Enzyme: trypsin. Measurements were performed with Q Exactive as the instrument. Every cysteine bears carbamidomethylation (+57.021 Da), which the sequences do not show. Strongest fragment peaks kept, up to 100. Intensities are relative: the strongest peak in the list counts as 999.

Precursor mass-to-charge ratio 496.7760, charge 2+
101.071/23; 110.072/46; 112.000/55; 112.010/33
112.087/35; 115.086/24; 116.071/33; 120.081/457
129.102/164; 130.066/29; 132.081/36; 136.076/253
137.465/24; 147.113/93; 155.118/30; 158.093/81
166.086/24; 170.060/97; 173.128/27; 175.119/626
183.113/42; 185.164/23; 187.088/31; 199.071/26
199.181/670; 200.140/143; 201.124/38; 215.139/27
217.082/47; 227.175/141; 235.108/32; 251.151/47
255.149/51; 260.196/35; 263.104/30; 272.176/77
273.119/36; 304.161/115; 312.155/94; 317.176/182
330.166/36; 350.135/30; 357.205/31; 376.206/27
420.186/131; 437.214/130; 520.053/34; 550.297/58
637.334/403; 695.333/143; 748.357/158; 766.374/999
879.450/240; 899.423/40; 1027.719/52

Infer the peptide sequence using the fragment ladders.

Precursor (2+) at m/z 496.7760: neutral mass 991.537 Da.

y ladder (C-terminus first), start = water + proton (19.018):
y1 175.119: +156.101 = R
y3 437.214: +262.095 = a gap that may be D + F, or M + M (this step gives no order)
y4 550.297: +113.083 = L/I
y5 637.334: +87.037 = S
y6 766.374: +129.040 = E
y7 879.450: +113.076 = L/I
From the final y ion to the full peptide (MH+): 113.09 = L/I

Combined: LLESL[262.095 Da]R. These steps give only the mass of each gap. Leu and Ile weigh the same, so both are written L.

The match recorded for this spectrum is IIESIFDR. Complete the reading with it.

Gap 262.095 -> FD (262.095)
Calculated mass 991.534 Da; observed 991.537 Da.

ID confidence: 0.99
Assignments: {"y6+": 766.374, "a2+": 199.181, "y1+": 175.119, "Imm-F": 120.081, "y5+": 637.334, "y7+": 879.450, "y6-H2O+": 748.357, "b2+": 227.175, "y3-NH3+": 420.186, "y3+": 437.214, "int(IES-H2O)": 312.155, "y1-NH3+": 158.093, "y4+": 550.297, "int(ES)": 217.082, "int(SI-H2O)": 183.113, "int(SI)": 201.124, "int(IES)": 330.166, "y2-NH3+": 273.119, "Imm-R-NH3": 112.087, "int(FD-CO)": 235.108, "int(FD)": 263.104, "int(SI-CO)": 173.128, "int(ES-H2O)": 199.071}